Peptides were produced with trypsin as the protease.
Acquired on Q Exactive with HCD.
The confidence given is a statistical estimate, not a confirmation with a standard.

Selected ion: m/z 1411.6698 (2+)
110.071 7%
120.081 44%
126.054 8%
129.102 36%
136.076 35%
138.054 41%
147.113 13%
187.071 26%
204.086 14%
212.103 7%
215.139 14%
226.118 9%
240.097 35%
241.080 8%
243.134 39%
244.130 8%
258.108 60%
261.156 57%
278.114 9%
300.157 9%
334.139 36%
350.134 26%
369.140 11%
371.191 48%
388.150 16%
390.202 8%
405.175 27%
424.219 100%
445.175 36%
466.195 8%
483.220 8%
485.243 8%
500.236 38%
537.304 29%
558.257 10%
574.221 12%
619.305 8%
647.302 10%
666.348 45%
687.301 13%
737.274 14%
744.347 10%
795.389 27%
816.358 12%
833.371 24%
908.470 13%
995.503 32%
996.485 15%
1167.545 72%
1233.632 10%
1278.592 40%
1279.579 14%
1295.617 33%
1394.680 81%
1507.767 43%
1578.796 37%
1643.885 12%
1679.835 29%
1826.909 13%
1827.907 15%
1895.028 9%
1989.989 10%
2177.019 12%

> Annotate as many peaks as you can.
147.113 (y(1)); 261.156 (y(2)); 424.219 (y(3)); 537.304 (y(4)); 666.348 (y(5)); 795.389 (y(6)); 908.470 (y(7)); 995.503 (y(8)); 1167.545 (y(10)); 1295.617 (y(11)); 1394.680 (y(12)); 1507.767 (y(13)); 1578.796 (y(14)); 1679.835 (y(15)); 1826.909 (y(16)); 1989.989 (y(17)); 243.134 (b(2)); 371.191 (b(3)); 500.236 (b(4)); 647.302 (b(5)); 833.371 (b(7)); 129.102 (y(1)-18); 244.130 (y(2)-17); 1278.592 (y(11)-17); 687.301 (b(6)-17); 215.139 (a(2)); 619.305 (a(5)); 187.071 (int. GE); 240.097 (int. EQ-18); 258.108 (int. EQ); 278.114 (int. YN); 334.139 (int. EFG); 350.134 (int. GEY); 405.175 (int. QEF); 483.220 (int. YFTA); 120.081 (Imm-F); 136.076 (Imm-Y); 1827.907 (y(16) iso1)

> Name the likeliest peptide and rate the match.
LEQEFGEYFTAIVQGDSLEEIYNK (prob. 99%)

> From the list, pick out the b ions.
b2, b3, b4, b5 and b7.

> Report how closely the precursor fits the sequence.
With a calculated m/z of 1411.6740, the error comes to -3.0 ppm.